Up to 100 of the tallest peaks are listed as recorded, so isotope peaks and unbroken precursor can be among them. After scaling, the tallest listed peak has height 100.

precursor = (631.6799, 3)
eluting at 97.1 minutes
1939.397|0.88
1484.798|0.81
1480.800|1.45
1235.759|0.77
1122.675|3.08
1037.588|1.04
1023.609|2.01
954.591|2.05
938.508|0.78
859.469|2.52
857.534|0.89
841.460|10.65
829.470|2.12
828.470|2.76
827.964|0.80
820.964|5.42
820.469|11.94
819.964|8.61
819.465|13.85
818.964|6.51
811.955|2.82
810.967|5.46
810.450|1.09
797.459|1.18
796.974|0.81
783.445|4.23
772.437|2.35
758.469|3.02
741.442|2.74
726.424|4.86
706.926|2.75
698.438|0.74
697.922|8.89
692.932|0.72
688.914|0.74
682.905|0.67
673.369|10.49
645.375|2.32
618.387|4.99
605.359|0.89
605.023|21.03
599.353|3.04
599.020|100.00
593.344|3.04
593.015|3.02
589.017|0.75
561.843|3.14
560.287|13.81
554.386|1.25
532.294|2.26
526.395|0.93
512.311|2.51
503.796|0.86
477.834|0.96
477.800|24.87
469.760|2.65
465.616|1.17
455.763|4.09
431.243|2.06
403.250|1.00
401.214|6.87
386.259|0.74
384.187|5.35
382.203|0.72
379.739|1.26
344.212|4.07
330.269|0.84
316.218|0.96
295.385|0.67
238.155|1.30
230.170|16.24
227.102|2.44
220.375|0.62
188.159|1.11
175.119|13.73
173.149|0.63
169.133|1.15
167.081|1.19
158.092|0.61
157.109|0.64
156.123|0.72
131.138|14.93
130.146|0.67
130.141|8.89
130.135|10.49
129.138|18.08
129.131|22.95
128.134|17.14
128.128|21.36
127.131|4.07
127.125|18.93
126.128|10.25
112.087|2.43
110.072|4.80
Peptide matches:
1. (tmt)-NSELVS(ph)PVK(tmt)PER [confident, 99%]
Modified residues: a TMT 6/10/11-plex tag on the N-terminus, phosphorylation on S6 and a TMT 6/10/11-plex tag on K9
Molecular formula: C74[13C]8H140N19[15N]2O27P
Taxon: Mus musculus
Neutral mass: 1892.018 Da
Peak assignments: 112.087 (imm R-17), 126.128 (reporter), 127.125 (reporter), 127.131 (reporter), 128.128 (reporter), 128.134 (reporter), 129.131 (reporter), 129.138 (reporter), 130.135 (reporter), 130.141 (reporter), 130.146 (reporter), 131.138 (reporter), 157.109 (y(1)-18), 158.092 (y(1)-17), 175.119 (y(1)), 227.102 (internal PE), 230.170 (tag ion), 316.218 (a(1)), 344.212 (b(1)), 379.739 (y(4)^2+), 384.187 (y(3)-17), 401.214 (y(3)), 403.250 (a(2)), 431.243 (b(2)), 477.800 (y(6)^2+), 512.311 (y(7)-98^2+), 532.294 (a(3)), 554.386 (internal PVK(tmt)), 560.287 (b(3)), 561.843 (y(8)-98^2+), 599.020 (p-98^3+), 599.353 (p-98^3+ 13C), 618.387 (y(9)-98^2+), 645.375 (a(4)), 673.369 (b(4)), 682.905 (y(10)-98^2+), 697.922 (b(9)-98^2+), 726.424 (y(11)-98^2+), 741.442 (y(4)-17), 758.469 (y(4)), 772.437 (b(5)), 810.967 (b(11)-98^2+), 841.460 (b(6)-98), 857.534 (y(5)), 938.508 (b(7)-98), 954.591 (y(6)), 1023.609 (y(7)-98), 1037.588 (b(8)-98), 1122.675 (y(8)-98), 1235.759 (y(9)-98)

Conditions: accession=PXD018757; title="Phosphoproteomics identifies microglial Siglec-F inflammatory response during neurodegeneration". organism=Mus musculus. The protein sample was treated with trypsin for digestion. The method of fragmentation was HCD.